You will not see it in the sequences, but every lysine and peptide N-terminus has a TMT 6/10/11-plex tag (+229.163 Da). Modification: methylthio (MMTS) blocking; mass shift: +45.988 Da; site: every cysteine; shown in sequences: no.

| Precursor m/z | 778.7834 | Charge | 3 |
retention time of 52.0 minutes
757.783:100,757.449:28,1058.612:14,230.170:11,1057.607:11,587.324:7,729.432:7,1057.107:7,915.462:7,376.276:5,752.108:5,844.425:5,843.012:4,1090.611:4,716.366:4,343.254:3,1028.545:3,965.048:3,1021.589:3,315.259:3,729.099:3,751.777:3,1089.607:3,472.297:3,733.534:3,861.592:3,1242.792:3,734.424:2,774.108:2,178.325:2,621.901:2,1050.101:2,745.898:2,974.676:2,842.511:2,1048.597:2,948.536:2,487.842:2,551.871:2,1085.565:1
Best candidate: IEDEQALGM(+15.99)QLQKK
Confidence: 99%
Modifications: oxidation on M9 | Chemical formula: C93[13C]12H179N22[15N]3O31S | Calculated monoisotopic mass: 2333.3233 Da | Matched intensity: 34% | Cleavages seen: 13 of 13 | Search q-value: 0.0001 | Residues whose order the peaks leave open: none
Interpreted peaks:
757.783:100 [n/a],757.449:28 [precursor-CH4SO^3],1058.612:14 [n/a],230.170:11 [intact tag],1057.607:11 [n/a],587.324:7 [b3],729.432:7 [n/a],1057.107:7 [n/a],915.462:7 [b6],376.276:5 [y1],752.108:5 [n/a],844.425:5 [b5],843.012:4 [n/a],1090.611:4 [n/a],716.366:4 [b4],343.254:3 [b1],1028.545:3 [b7],965.048:3 [n/a],1021.589:3 [n/a],315.259:3 [a1],729.099:3 [n/a],751.777:3 [n/a],1089.607:3 [n/a],472.297:3 [b2],733.534:3 [y2],861.592:3 [y3],1242.792:3 [y7-CH4SO],734.424:2 [n/a],774.108:2 [n/a],178.325:2 [n/a],621.901:2 [n/a],1050.101:2 [n/a],745.898:2 [n/a],974.676:2 [y4],842.511:2 [n/a],1048.597:2 [n/a],948.536:2 [n/a],487.842:2 [y4^2],551.871:2 [y5^2],1085.565:1 [b8]

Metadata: Sample: Mus musculus. Conditions of this sample: strain: C57BL/6J; material: quadriceps muscle; extract: TiO2 phosphopeptide enrichment (acetyl-lysine flow-through); sex: male; mixed groups: young, aged, aged + Corylin, pooled reference. The digestion used trypsin. Instrument = Orbitrap Fusion Lumos.